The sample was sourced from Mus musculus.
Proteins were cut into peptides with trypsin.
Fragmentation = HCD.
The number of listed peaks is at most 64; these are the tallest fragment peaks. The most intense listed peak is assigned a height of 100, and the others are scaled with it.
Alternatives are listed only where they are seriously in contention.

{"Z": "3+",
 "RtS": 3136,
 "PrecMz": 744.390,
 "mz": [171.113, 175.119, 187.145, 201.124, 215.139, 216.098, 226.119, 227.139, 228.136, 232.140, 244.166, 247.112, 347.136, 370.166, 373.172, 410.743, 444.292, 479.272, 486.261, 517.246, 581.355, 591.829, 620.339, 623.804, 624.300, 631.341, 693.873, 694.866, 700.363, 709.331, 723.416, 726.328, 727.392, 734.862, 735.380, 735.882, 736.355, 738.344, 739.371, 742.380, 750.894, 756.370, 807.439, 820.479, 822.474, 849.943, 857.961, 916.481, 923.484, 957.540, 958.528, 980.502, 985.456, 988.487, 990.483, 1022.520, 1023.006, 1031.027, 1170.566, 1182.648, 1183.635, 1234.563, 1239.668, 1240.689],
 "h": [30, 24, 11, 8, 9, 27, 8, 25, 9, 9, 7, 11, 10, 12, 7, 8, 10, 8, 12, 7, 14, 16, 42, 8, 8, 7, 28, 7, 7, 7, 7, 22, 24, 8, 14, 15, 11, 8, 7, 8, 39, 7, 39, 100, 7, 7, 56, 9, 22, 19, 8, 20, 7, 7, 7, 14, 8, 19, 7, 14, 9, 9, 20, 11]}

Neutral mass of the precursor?
Computed: 2230.148 Da. Method: (m/z − 1.00728) × 3.

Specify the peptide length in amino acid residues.
21 amino acid residues.

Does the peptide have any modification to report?
The answer is no.

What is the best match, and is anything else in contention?
AVTNMTLNFGPQHPAAHGVLR
How sure: confident

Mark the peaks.
171.11 = b2; 175.12 = y1; 187.15 = internal TL-28; 201.12 = internal VT; 215.14 = internal TL; 216.10 = internal TN; 226.12 = internal PQ; 228.14 = internal LN; 244.17 = a3; 347.14 = internal TNM; 410.74 = y8(2+); 444.29 = y4; 479.27 = y9(2+); 517.25 = b5; 581.36 = y5; 591.83 = y11(2+); 620.34 = y12(2+); 693.87 = y13(2+); 742.38 = y14-17(2+); 750.89 = y14(2+); 807.44 = y15(2+); 820.48 = y8; 857.96 = y16(2+); 923.48 = y17(2+); 957.54 = y9; 980.50 = y18(2+); 1022.52 = y19-17(2+); 1031.03 = y19(2+); 1182.65 = y11; 1239.67 = y12

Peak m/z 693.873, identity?
The ion y13(2+) accounts for m/z 693.873: the last 13 residues (FGPQHPAAHGVLR), charge 2+.

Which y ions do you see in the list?
y1, y4, y5, y8, y9, y11, y12, y13, y14, y15, y16, y17, y18 and y19.

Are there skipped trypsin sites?
None.

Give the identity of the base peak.
The peak at m/z 820.479 belongs to y8, i.e. the last 8 residues (PAAHGVLR), charge 1+.